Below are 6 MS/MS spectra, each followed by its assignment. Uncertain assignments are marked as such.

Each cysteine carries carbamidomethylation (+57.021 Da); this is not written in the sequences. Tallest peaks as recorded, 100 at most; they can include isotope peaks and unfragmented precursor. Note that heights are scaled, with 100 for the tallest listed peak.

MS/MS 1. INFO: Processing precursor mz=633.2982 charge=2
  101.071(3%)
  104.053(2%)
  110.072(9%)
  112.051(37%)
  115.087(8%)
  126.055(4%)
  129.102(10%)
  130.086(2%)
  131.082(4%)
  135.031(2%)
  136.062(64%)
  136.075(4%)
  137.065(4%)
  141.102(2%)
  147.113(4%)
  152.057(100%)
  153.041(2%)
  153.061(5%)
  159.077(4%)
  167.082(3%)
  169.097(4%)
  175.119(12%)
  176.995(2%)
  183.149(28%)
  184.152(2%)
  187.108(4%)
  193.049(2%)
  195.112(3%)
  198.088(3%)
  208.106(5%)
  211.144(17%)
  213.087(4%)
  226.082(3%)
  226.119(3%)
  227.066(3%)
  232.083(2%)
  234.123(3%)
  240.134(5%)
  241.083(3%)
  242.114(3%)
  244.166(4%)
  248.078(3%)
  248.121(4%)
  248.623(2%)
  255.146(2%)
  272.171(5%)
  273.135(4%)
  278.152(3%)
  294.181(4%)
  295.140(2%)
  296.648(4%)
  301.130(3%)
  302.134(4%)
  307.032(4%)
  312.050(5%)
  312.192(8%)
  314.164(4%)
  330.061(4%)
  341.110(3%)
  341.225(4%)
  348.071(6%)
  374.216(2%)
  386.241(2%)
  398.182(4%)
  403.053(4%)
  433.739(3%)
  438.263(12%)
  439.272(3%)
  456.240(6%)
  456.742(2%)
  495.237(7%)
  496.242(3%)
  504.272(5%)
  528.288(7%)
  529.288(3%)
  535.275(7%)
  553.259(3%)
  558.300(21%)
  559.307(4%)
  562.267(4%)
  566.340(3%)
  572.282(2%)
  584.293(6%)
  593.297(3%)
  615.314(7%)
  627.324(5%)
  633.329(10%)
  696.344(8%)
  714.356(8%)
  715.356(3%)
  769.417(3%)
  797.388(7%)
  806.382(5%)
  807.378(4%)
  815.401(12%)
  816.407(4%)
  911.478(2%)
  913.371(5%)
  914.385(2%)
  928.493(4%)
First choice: AAPLTSS[Phospho]PSGAAR
How sure: fairly high, 85%
Chemical formula: C49H85N16O21P
Interpreted peaks: a2 (115.087); y1 (175.119); b3 (240.134); y7-H3PO4++ (314.164); y4 (374.216); y11-H2O++ (553.259); y6 (558.300); y6 isotope (559.307); y11++ (562.267); y7-H3PO4 (627.324); y8-H3PO4 (714.356); y8-H3PO4 isotope (715.356); y9-H3PO4 (815.401); y9-H3PO4 isotope (816.407); y9 (913.371); y10-H3PO4 (928.493)

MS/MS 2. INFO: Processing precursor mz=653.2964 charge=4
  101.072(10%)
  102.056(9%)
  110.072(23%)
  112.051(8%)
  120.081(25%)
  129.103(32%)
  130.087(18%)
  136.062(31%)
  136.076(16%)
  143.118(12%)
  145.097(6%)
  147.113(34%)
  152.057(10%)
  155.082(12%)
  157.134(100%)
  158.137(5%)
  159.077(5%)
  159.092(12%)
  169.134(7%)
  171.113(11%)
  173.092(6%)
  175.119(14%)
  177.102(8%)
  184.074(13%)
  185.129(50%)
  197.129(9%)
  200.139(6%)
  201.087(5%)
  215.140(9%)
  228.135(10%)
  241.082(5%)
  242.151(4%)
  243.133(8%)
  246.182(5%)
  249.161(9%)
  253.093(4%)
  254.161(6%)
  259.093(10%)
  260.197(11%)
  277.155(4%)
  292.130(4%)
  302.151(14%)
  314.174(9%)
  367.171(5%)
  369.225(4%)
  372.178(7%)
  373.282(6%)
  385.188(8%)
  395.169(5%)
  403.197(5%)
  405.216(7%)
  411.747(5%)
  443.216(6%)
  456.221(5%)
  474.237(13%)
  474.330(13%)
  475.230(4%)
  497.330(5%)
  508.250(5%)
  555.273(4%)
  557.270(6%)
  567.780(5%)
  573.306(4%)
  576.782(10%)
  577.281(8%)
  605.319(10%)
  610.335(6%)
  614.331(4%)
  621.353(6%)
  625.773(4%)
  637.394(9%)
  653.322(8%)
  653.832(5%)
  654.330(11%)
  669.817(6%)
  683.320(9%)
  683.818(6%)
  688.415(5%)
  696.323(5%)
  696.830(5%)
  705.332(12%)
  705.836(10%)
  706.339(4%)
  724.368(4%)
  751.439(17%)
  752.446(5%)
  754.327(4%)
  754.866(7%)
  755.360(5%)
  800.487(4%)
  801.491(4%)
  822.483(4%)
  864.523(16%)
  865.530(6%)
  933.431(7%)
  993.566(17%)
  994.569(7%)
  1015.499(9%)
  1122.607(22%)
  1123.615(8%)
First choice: VPGFTATSDGAVAADHPDRTS[Phospho]GSWK
How sure: low, 50%
Also possible: VPGFTATSDGAVAADHPDRT[Phospho]SGSWK, very low, 25%; VPGFTATSDGAVAADHPDRTSGS[Phospho]WK, very low, 15%
The doubt is over which residue is modified.
Interpreted peaks, assuming the first: H immonium (110.072); F immonium (120.081); y1-H2O (129.103); y1-NH3 (130.087); y1 (147.113); W immonium (159.092); a2 (169.134); b2 (197.129); internal GAV (228.135); internal AVA (242.151); internal PGF (302.151); internal AADH (395.169); y3-NH3 (403.197); internal PGFTA (474.237); y9-H3PO4++ (508.250); b6 (573.306); y10-H3PO4++ (576.782); y10-H3PO4++ isotope (577.281); y10++ (625.773); y12-H3PO4++ (669.817); y13-H3PO4++ (705.332); y13-H3PO4++ isotope (705.836); y13-H3PO4++ 2nd isotope (706.339); y13++ (754.327); y14-H3PO4++ (754.866); b10 (933.431); y9-H3PO4 (1015.499)

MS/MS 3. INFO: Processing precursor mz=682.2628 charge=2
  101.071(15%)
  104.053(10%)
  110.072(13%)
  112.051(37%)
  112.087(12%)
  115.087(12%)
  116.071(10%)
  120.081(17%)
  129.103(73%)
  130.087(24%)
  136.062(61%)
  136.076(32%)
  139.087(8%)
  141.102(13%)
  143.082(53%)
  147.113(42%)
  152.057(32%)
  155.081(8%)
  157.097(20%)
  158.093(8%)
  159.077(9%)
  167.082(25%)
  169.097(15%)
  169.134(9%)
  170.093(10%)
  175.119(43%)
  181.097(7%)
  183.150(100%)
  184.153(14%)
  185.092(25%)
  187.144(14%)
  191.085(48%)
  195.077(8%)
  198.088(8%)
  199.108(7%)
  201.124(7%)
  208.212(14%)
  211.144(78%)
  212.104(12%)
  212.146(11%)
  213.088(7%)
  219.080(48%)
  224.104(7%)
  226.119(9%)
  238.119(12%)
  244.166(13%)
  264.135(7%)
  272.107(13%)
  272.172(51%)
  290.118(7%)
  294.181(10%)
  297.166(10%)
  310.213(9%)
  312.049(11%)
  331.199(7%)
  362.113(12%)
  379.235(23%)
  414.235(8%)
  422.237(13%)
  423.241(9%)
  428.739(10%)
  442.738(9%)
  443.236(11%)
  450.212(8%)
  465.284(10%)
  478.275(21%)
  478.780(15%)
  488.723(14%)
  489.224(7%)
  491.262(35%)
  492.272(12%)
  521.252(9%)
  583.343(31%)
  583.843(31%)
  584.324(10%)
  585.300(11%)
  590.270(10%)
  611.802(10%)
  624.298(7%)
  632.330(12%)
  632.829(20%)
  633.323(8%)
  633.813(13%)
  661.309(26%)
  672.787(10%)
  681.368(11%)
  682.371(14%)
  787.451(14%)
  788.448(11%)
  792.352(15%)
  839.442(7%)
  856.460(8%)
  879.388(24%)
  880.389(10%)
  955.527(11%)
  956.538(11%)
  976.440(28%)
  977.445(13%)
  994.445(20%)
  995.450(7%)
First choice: SMAPSMAS[Phospho]ASGMR
How sure: high, 99%
Chemical formula: C49H87N16O21PS3
Interpreted peaks: M immonium (104.053); R-NH3 immonium (112.087); y1-NH3 (158.093); y1 (175.119); a2 (191.085); b2 (219.080); b3-H2O (272.107); b3 (290.118); y4 (450.212); y10-H3PO4++ (488.723); y10-H3PO4++ isotope (489.224); y5 (521.252); y6-H3PO4 (590.270); y7-H3PO4 (661.309); y8-H3PO4 (792.352); y9-H3PO4 (879.388); y9-H3PO4 isotope (880.389); y10-H3PO4 (976.440); y10-H3PO4 isotope (977.445)

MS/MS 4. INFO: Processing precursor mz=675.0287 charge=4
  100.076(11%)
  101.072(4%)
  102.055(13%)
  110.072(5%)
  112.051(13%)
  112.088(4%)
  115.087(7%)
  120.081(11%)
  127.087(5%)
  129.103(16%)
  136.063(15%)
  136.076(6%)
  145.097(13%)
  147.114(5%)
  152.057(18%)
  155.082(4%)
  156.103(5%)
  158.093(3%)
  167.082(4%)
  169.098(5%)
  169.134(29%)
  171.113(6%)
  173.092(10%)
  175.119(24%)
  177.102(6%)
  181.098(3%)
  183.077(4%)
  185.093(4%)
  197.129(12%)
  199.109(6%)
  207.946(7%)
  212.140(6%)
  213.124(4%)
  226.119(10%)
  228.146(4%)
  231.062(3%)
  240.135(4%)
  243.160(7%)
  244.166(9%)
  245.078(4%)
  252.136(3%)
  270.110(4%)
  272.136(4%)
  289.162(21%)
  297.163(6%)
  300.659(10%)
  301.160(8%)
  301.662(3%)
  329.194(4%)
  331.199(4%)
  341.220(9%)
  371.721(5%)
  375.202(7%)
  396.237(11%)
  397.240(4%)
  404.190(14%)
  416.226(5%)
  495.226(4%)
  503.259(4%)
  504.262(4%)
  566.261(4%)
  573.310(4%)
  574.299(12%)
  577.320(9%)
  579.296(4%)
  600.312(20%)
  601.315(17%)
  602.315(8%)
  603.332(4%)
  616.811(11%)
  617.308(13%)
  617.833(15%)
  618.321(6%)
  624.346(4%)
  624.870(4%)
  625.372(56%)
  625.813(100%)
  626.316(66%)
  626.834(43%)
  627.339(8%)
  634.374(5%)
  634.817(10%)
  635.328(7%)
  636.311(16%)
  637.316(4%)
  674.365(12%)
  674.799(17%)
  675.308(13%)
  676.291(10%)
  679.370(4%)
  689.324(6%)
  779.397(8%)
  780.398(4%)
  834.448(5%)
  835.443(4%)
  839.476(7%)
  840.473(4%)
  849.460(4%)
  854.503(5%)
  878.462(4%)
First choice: ATPVPTTTKPAS[Phospho]YS[Phospho]SDEDDGIDNR
How sure: very low, 10%
Also possible: ATPVPTTTKPAS[Phospho]YSS[Phospho]DEDDGIDNR, very low, 10%; ATPVPTTTKPASYS[Phospho]S[Phospho]DEDDGIDNR, very low, 5%; ATPVPT[Phospho]TTKPASYS[Phospho]SDEDDGIDNR, very low, 5%
The doubt is over which residue is modified.
Interpreted peaks, assuming the first: E immonium (102.055); R-NH3 immonium (112.088); Y immonium (136.076); a2 (145.097); b2-H2O (155.082); y1-NH3 (158.093); b2 (173.092); y1 (175.119); b3-H2O (252.136); y2-NH3 (272.136); y2 (289.162); y3 (404.190); y5 (574.299); y6 (689.324)

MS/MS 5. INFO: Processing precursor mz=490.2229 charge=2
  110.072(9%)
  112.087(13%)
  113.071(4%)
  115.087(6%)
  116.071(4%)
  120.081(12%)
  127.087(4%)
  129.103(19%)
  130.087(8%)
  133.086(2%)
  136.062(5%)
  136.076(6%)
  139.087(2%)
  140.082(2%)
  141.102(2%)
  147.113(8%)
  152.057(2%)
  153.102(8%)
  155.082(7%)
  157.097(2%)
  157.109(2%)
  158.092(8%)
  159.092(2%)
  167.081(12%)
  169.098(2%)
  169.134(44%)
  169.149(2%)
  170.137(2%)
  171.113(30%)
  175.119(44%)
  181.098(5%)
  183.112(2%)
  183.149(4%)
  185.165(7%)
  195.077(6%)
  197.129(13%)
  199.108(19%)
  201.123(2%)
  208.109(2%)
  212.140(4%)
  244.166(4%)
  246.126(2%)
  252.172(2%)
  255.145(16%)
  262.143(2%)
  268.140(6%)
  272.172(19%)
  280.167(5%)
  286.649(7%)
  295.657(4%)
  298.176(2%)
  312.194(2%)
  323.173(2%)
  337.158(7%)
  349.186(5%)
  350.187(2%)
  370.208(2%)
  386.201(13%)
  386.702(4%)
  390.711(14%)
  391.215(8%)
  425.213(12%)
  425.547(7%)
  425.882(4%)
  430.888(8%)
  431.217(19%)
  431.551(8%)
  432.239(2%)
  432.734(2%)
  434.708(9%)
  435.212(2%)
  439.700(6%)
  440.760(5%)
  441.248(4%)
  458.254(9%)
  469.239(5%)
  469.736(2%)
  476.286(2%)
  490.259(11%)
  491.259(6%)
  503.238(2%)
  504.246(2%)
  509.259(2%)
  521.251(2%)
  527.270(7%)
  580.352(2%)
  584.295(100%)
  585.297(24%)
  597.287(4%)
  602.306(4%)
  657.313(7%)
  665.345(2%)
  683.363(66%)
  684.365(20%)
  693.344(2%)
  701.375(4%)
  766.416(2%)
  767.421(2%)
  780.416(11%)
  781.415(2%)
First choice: TPVGS[Phospho]WPR
How sure: high, 99%
Chemical formula: C41H63N12O14P
Interpreted peaks: R-NH3 immonium (112.087); internal VG-CO (129.103); internal VG (157.097); y1-H2O (157.109); y1-NH3 (158.092); W immonium (159.092); internal PV-CO (169.134); internal PV-CO isotope (170.137); a2 (171.113); y1 (175.119); b2-H2O (181.098); internal PV (197.129); b2 (199.108); y2-NH3 (255.145); y2 (272.172); b3-H2O (280.167); b3 (298.176); y7-H3PO4++ (390.711); y7-H3PO4++ isotope (391.215); y7++ (439.700); y3 (458.254); y4-H3PO4 (527.270); y5-H3PO4 (584.295); y5-H3PO4 isotope (585.297); y6-H3PO4 (683.363); y6-H3PO4 isotope (684.365); y7-H3PO4 (780.416); y7-H3PO4 isotope (781.415)

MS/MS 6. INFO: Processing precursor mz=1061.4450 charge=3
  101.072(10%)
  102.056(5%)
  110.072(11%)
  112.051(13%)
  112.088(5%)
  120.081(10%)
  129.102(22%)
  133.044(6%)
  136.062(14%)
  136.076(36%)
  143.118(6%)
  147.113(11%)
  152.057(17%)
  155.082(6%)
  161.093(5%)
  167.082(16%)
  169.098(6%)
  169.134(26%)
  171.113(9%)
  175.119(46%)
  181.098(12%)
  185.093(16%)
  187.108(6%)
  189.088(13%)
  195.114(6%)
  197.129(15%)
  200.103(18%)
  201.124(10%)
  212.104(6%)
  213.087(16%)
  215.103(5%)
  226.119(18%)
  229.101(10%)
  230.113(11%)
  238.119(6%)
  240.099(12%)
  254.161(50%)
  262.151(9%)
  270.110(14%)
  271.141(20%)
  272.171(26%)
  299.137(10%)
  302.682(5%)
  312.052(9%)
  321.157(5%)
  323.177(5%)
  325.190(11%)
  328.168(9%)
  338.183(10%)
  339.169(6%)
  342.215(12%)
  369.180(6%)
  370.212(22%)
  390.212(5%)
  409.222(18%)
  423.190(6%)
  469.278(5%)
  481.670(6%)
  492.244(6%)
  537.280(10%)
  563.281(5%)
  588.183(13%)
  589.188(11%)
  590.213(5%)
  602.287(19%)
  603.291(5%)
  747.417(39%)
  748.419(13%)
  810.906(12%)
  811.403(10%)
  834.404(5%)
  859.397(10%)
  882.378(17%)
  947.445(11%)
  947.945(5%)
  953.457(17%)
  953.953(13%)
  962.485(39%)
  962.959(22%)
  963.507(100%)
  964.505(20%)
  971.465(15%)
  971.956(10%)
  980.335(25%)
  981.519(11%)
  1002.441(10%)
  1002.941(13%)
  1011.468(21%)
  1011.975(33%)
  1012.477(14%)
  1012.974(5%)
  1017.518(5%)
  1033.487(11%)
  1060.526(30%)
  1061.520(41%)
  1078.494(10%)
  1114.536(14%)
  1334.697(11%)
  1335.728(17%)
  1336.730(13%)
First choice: RPSEDNS[Phospho]NPVYCPSTTDSNSM[Oxidation]PLQAYR
How sure: low, 45%
Also possible: RPS[Phospho]EDNSNPVYCPSTTDSNSM[Oxidation]PLQAYR, low, 45%
The doubt is over which residue is modified.
Interpreted peaks, assuming the first: Q immonium (101.072); E immonium (102.056); R-NH3 immonium (112.088); C(cam) immonium (133.044); Y immonium (136.076); y1 (175.119); b2 (254.161); y2-NH3 (321.157); y2 (338.183); y3 (409.222); b8-H2O++ (481.670); y4 (537.280); y6 (747.417); y6 isotope (748.419); b8-H3PO4 (882.378); b10-H3PO4 (1078.494)

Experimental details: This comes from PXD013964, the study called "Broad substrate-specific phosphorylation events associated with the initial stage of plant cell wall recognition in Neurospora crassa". The material is from Neurospora crassa. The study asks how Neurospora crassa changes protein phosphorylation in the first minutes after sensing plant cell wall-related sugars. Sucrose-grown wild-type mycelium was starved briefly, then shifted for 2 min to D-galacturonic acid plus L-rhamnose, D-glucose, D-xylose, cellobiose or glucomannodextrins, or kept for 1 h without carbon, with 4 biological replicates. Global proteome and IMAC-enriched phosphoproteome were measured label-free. Proteins were proteolysed with trypsin. Note that the instrument was Q Exactive.